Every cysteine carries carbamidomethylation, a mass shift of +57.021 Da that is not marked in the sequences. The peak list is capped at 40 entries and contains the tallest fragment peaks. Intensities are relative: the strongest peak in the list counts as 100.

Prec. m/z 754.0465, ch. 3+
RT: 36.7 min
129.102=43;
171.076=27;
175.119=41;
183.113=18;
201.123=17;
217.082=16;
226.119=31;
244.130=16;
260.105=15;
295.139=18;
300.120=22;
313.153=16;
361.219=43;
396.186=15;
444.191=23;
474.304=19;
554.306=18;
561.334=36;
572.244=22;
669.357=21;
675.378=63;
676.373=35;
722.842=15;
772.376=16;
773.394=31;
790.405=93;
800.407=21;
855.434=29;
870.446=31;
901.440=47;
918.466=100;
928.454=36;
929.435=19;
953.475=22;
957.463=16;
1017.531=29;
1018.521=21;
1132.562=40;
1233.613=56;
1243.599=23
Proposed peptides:
1) IDKPSQMQVTDVQDNSISVR (confidence 99%)
PTMs: none
Molecular formula: C93H158N28O35S
Calculated mass: 2259.1165 Da
Source protein: Fibronectin (Fn1, P11276)
Location: 1632-1651
Protein's organism: Mus musculus
Termini: one end was not made by the enzyme
Peaks accounted for: 175.119: y_1 | 361.219: y_3 | 474.304: y_4 | 561.334: y_5 | 675.378: y_6 | 790.405: y_7 | 918.466: y_8 | 1017.531: y_9 | 1132.562: y_10 | 1233.613: y_11 | 669.357: b_6 | 928.454: b_8 | 1243.599: b_11 | 901.440: y_8-17 | 201.123: a_2 | 217.082: TD internal | 244.130: DK internal | 260.105: QM internal | 295.139: PSQ-18 internal | 313.153: PSQ internal | 444.191: PSQM internal

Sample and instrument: The sample originates from Mus musculus. Sample details: material: liver extracellular matrix scaffold; genotype: wild type (Mfap2+/+ littermate); treatment: carbon tetrachloride (CCl4) injection; time: 8 weeks of CCl4; extract: decellularized insoluble matrix, in-solution digest. enzyme=trypsin. Measured on LTQ Orbitrap Elite (HCD).